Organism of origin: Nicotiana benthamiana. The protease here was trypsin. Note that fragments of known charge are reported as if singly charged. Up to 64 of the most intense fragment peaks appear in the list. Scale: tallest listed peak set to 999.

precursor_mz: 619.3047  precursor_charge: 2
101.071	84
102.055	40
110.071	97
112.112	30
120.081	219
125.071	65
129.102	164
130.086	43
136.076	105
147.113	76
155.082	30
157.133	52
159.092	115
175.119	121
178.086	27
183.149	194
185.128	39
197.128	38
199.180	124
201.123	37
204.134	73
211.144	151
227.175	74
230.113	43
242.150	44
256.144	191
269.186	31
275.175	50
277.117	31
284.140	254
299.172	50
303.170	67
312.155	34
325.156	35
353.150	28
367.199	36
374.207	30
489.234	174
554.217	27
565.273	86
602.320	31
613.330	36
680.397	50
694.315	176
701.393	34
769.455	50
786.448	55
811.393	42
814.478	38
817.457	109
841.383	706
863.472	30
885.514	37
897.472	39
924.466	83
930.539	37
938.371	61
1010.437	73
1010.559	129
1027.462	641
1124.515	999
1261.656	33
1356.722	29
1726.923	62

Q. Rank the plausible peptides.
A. IPWFENFER
Confidence in the match: very strong, 99%

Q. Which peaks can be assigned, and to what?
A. 1124.515 is y8, 841.383 is y6, 1027.462 is y7, 284.140 is internal PW, 120.081 is immonium F, 183.149 is a2, 256.144 is internal PW-CO, 694.315 is y5, 211.144 is b2, 175.119 is y1, 159.092 is immonium W, 565.273 is y4, 1010.437 is y7-NH3, 102.055 is immonium E, 277.117 is internal FE

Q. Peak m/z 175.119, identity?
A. m/z 175.119 is y1: the last residue (R), charge 1+.

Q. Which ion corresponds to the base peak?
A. m/z 1124.515 is due to y8, that is, the last 8 residues (PWFENFER), charge 1+.

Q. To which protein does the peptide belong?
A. Protein TIC 55, chloroplastic (LOC104221378, A0A1U7VWH9, Nicotiana sylvestris), residues 220 to 228; number of other genes with the same peptide: 1.

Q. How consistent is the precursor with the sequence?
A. theoretical_mz=619.3037; error=+1.7 ppm.